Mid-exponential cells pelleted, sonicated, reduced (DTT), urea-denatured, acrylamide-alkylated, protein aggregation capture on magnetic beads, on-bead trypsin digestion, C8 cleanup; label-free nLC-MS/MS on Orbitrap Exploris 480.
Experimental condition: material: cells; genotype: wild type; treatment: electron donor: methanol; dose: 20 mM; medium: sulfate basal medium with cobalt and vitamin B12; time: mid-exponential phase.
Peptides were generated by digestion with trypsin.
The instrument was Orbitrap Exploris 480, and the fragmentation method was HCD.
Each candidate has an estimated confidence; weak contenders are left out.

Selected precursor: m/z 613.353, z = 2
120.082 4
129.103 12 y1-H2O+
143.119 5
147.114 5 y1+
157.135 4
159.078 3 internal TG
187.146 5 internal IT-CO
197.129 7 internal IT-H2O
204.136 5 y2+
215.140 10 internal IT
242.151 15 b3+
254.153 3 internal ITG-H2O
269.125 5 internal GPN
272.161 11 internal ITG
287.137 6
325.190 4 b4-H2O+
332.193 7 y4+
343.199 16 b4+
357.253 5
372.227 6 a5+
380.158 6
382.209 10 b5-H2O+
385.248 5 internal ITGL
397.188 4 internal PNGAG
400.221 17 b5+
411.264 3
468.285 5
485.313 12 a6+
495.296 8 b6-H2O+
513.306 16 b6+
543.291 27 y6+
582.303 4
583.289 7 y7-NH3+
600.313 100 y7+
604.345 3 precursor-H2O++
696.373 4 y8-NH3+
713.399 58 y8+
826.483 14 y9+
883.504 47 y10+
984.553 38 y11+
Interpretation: GAITGLIGPNGAGK (99%)
Calculated mass: 1224.6826 Da
Bond coverage: 9 of 13
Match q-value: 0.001
Protein match: ABC transporter ATP-binding protein (C3Y92_10785, A0A4P6HNQ6)
Location: 30-43
Measured neutral mass: 1224.691 Da
Stretches of unproven order: G1-I3, P9-N10, G11-A12